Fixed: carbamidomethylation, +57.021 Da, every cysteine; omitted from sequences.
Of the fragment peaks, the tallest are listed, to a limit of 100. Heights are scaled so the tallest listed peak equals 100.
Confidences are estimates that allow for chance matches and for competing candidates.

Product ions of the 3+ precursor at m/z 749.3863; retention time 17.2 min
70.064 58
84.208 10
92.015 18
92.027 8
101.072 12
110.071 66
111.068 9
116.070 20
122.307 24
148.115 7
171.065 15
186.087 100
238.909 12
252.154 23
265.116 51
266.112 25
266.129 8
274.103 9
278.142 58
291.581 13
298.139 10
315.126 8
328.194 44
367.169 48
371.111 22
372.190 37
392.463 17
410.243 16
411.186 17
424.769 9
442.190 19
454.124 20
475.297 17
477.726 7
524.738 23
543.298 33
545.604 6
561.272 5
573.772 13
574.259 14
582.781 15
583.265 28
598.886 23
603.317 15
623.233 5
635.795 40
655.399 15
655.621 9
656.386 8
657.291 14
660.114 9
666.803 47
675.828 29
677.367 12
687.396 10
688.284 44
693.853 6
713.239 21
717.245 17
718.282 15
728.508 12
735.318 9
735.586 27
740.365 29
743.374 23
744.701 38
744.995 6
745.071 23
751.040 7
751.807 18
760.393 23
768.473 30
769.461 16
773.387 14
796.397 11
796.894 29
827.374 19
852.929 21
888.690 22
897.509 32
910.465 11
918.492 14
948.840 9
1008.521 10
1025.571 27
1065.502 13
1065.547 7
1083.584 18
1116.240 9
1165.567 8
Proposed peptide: TGDNRKETYVGQELINPGVR
Reliability: very likely
Modified residues: none; Calculated monoisotopic mass: 2245.1451 Da; Precursor error: -3.6 ppm; Share of listed intensity explained: 21%; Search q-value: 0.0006; Species: Equus caballus; Order taken from the database: T1-D3, N4-Y9, N16-R20
Marked peaks: y6 (655.399), y6++ (328.194), y7 (768.473), y8 (897.509), y9 (1025.571), b3 (274.103), b9 (1065.502), b10++ (582.781), b14++ (796.397), b15++ (852.929), b9-NH3++ (524.738), b10-H2O++ (573.772), b12-NH3++ (666.803), precursor-H2O+++ (743.374), imm P (70.064), imm Q (101.072)

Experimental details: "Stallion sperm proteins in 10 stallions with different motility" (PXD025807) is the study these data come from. Sample organism: Equus caballus. Peptides were generated by digestion with trypsin. Fragmentation used: CID.